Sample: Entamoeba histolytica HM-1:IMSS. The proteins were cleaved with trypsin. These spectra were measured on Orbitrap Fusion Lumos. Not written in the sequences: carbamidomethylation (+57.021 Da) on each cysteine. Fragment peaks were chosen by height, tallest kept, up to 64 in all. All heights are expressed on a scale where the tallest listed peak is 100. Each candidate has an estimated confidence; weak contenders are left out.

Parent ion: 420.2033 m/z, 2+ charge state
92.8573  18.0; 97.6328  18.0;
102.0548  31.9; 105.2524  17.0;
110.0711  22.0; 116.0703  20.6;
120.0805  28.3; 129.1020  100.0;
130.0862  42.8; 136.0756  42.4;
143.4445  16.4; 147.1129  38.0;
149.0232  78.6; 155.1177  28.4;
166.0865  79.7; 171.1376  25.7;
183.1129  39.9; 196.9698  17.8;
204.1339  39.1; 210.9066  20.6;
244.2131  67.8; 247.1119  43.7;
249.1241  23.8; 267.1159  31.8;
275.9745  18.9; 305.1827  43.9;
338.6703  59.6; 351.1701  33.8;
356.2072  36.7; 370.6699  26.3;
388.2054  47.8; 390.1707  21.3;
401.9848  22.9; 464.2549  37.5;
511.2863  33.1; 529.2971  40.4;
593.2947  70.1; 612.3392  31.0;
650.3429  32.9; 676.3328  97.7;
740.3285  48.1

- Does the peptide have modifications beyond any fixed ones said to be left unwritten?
  Yes. To report: oxidation on M2 and oxidation on M5.

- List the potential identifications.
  {"VM[Oxidation]EIM[Oxidation]GK": 0.99}

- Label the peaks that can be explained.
  102.0548	imm. E
129.1020	y1-H2O
130.0862	y1-NH3
147.1129	y1
183.1129	b2-CH4SO
204.1339	y2
247.1119	b2
338.6703	y6-CH4SO²⁺
351.1701	y3
370.6699	y6²⁺
388.2054	p-CH4SO²⁺
390.1707	internal M[Oxidation]EI
464.2549	y4
529.2971	y5-CH4SO
593.2947	y5
676.3328	y6-CH4SO
740.3285	y6

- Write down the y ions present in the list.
  y1, y2, y3, y4, y5 and y6.

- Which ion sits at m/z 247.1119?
  Peak m/z 247.1119 -> b2: the first 2 residues (VM), charge 1+.

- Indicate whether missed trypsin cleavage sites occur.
  There are none.

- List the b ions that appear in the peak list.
  b2.